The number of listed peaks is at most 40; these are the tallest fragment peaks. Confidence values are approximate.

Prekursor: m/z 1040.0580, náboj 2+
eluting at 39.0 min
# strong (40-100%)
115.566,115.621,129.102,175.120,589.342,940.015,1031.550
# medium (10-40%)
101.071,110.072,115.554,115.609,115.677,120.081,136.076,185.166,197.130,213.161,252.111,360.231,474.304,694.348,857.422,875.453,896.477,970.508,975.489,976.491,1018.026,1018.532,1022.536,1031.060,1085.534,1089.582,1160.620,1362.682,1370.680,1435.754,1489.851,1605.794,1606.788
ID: AEAPASLFDRFTLGEVTVR, low
Identified fragments: 940.015 y17^2 | 589.342 y10^2 | 1031.550 precursor-17^2 | 175.120 y1 | 1031.060 precursor-18^2 | 474.304 y4 | 120.081 imm F | 1606.788 b15 M+1 | 1605.794 b15

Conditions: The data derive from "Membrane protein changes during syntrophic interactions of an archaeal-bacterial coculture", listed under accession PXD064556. Species in the dataset: Nitratidesulfovibrio vulgaris str. Hildenborough and Methanococcus maripaludis S2. Conditions of this sample: material: whole cells; medium: CCMA medium, anaerobic, 37 °C; time: stationary phase. Proteins were cut into peptides with trypsin. Tandem mass spectra were obtained on Orbitrap Exploris 480 by means of HCD fragmentation.